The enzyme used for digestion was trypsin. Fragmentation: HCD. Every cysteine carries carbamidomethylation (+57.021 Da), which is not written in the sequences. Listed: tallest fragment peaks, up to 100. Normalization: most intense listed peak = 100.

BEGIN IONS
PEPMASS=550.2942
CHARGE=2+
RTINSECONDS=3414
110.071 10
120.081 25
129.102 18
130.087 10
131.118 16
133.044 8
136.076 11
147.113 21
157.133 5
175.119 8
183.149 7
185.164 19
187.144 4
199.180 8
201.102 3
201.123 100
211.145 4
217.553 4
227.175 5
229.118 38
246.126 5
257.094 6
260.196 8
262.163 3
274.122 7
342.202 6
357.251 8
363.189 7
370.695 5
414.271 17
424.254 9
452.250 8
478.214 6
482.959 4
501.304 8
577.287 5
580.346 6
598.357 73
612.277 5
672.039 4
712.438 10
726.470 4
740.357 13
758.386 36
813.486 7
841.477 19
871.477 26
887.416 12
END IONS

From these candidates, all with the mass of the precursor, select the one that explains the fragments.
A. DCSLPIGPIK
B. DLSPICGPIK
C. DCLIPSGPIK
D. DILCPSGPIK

D, sequence DILCPSGPIK. The matched b and y ions number 4 for A, 6 for B, 6 for C and 10 for D.

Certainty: very high
Annotated peaks: 147.113 (y1); 260.196 (y2); 357.251 (y3); 414.271 (y4); 501.304 (y5); 598.357 (y6); 758.386 (y7); 871.477 (y8); 229.118 (b2); 342.202 (b3); 129.102 (y1-H2O); 130.087 (y1-NH3); 580.346 (y6-H2O); 370.695 (y7-H2O++); 201.123 (a2); 183.149 (int PI-CO); 199.180 (int IL-CO); 211.145 (int PI); 227.175 (int IL); 246.126 (int LC-CO); 274.122 (int LC); 452.250 (int PSGPI); 133.044 (C(cam) immonium)